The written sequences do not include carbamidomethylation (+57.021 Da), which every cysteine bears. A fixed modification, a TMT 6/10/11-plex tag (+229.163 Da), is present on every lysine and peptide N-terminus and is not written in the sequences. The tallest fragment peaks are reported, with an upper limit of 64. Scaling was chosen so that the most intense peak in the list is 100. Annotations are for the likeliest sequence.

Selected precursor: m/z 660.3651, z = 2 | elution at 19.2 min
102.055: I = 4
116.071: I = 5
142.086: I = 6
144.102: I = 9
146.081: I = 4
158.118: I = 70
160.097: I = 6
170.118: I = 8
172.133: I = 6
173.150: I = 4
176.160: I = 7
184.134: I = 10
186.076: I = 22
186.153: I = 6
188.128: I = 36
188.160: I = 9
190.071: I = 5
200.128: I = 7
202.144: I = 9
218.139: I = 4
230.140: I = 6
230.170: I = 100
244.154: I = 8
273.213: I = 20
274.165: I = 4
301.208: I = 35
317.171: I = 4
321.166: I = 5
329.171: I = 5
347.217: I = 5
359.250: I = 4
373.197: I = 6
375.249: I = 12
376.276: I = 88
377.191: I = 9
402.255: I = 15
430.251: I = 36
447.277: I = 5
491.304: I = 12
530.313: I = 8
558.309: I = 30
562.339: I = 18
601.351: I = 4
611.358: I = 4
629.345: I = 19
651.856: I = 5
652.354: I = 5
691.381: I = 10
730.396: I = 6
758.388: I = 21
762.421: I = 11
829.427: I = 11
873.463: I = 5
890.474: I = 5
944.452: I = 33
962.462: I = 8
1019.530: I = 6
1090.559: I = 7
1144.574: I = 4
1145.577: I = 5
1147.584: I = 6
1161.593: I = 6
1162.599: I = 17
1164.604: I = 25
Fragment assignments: 376.28: y1; 491.30: y2; 562.34: y3; 691.38: y4; 762.42: y5; 890.47: y6; 1019.53: y7; 301.21: b1; 430.25: b2; 558.31: b3; 629.35: b4; 758.39: b5; 829.43: b6; 944.45: b7; 359.25: y1-17; 373.20: y5-17(2+); 273.21: a1; 402.26: a2; 530.31: a3; 601.35: a4; 730.40: a5; 651.86: precursor-17(2+); 102.06: imm. E; 230.17: intact tag; 652.35: precursor-17(2+)+i
Top candidate: AEQAEADK [almost certain]
Molecular formula: C50[13C]8H96N12[15N]2O20
Matched intensity: 57%
Cleavages seen: 7 of 7

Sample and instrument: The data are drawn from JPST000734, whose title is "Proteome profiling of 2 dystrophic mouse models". The biological material was derived from Mus musculus. The sample: strain: C57BL/6 background; material: tibialis anterior muscle; health: mixed: healthy and Duchenne muscular dystrophy models; multiplexed genotypes: wild type, mdx, mdx52 (3 mice each); fraction: IEF fraction 27. The peptides come from proteins digested with trypsin. Data were collected with HCD fragmentation on Q Exactive.